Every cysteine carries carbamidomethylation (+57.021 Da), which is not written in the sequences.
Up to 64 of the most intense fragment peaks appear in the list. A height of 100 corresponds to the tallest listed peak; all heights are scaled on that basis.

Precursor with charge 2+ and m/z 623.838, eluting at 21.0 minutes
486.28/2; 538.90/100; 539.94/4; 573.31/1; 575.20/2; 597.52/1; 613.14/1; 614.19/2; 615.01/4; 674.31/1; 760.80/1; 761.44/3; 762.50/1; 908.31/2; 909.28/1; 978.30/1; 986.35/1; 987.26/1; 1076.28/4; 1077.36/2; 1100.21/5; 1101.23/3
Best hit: GIPAFSVDEAIK
Posterior probability: 99%
Alternative assignments: none
PTMs: none; Formula: C57H91N13O18; Monoisotopic mass: 1245.6605 Da; Intensity explained: 84%; Source protein: Succinate--CoA ligase [ADP-forming] subunit beta (sucC, B2UGE2)
Annotated peaks:
ion	m/z
b5	486.28
y10++	538.90
y5	575.20
p-H2O++	615.01
y7	761.44
y7 isotope	762.50
y8	908.31
y8 isotope	909.28
y10	1076.28
y10 isotope	1077.36

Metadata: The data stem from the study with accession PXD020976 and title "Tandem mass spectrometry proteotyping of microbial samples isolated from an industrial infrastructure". Enzyme used for proteolysis: trypsin. Instrument used: LTQ Orbitrap. Fragment m/z values are accurate only to about 0.5.